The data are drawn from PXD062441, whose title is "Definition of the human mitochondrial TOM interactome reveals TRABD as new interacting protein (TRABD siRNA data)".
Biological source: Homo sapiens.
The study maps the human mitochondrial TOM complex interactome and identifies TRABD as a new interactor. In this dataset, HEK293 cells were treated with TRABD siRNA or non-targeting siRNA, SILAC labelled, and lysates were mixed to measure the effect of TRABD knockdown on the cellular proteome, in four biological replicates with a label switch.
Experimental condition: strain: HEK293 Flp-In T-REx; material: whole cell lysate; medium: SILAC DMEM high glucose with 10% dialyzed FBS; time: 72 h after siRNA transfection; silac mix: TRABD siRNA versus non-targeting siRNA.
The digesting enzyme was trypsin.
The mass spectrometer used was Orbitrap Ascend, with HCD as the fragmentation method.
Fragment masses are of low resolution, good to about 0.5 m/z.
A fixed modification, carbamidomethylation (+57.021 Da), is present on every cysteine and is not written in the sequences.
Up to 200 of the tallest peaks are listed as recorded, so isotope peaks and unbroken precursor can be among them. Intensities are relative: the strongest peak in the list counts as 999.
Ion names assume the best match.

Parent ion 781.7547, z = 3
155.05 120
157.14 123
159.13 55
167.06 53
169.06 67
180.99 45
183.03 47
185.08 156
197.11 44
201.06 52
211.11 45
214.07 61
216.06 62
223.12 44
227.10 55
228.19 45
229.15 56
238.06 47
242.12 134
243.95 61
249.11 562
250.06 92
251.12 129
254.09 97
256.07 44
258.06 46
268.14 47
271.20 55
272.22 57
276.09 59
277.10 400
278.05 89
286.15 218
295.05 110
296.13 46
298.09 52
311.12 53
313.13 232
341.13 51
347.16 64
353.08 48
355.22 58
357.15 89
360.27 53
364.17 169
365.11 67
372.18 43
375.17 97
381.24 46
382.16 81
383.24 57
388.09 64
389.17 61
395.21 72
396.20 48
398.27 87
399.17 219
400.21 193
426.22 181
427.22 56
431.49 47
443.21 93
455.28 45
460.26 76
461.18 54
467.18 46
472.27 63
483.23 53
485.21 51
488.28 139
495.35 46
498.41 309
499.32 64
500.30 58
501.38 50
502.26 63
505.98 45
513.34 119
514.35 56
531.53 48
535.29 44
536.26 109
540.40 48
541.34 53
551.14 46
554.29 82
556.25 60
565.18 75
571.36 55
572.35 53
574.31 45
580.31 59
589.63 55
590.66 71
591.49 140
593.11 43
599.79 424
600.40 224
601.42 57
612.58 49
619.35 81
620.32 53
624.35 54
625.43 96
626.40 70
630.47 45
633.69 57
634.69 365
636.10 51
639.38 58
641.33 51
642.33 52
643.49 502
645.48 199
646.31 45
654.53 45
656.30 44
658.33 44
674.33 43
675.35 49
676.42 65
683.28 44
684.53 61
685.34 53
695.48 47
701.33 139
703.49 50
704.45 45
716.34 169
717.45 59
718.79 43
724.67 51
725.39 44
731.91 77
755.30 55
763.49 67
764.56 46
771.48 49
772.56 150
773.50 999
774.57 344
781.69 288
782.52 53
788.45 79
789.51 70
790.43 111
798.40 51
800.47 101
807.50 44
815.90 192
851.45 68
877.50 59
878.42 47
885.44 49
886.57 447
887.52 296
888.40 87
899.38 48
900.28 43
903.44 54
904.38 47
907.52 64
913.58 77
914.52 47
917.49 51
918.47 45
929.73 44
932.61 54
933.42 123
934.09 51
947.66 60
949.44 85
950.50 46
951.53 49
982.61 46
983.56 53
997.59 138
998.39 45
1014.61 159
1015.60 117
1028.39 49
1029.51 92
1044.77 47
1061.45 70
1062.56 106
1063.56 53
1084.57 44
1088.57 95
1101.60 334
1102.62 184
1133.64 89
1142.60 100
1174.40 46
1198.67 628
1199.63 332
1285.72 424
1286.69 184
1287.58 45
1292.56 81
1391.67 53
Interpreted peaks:
185.08  y1 +R[Label:13C(6)15N(4)]
399.17  y3 +TI
536.26  y4 +H
763.49  y6 +NL
933.42  y8 +GL
1062.56  y9 +E
1133.64  y10 +A
815.90  y15 2+
357.15  b3 +QDL
571.36  b5 +LT
642.33  b6 +A
554.29  b5-NH3
1014.61  b20-H2O 2+
382.16  y3-NH3 or y6 2+
625.43  y18 3+ or b6-NH3
1063.56  y9 isotope
Sequences that fit:
1) QDLLTAAPASEIAEGLNLHTIR[Label:13C(6)15N(4)] [fairly confident, 90%]
Mods: a heavy SILAC label on R22
Formula: C95[13C]6H169N25[15N]4O34
Calculated monoisotopic mass: 2342.2469 Da
Precursor error: -2.0 ppm
Bond coverage: 11 of 21
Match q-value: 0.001
Protein's organism: Homo sapiens
Neutral mass: 2342.242 Da